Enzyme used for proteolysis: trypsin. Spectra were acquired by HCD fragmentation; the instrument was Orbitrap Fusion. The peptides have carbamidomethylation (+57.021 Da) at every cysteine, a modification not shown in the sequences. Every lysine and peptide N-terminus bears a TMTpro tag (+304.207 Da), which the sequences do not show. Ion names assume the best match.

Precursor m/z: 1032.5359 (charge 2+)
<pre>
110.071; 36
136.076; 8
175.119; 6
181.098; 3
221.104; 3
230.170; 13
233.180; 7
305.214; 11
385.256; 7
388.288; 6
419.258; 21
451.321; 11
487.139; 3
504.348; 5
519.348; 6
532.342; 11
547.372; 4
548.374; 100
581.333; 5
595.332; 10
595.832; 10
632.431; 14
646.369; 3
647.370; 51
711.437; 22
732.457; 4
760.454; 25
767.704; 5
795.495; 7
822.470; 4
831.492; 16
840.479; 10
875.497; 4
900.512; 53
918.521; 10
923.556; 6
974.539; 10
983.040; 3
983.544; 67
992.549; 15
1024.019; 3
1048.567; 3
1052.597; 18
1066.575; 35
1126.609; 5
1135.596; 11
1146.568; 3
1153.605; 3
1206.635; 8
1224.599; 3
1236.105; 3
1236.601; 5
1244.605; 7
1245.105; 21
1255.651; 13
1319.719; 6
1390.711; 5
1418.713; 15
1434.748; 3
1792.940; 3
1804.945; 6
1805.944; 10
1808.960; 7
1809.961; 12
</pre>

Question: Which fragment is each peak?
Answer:
imm. Y 136.08
intact tag 305.21
b1 419.26
y1 451.32
a2 504.35
b2 532.34
y2 548.37
b3 647.37
y3 711.44
a4 732.46
b4 760.45
y4-18 822.47
b5 831.49
y4 840.48
b6-98 900.51
p-98^2+ 983.54
p-17^2+ 1024.02
y6-18 1048.57
y6 1066.58
b8-98 1126.61
y7-98 1135.60
y8-98 1206.64
b9-98 1255.65
y9-98 1319.72
b10-98 1418.71
y10-98 1434.75

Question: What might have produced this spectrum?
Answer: NLDLAS[+79.9663]PEEYPK
Posterior probability: 99%

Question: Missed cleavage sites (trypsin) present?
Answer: No missed cleavages.

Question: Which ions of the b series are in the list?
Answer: b1, b2, b3, b4 and b5.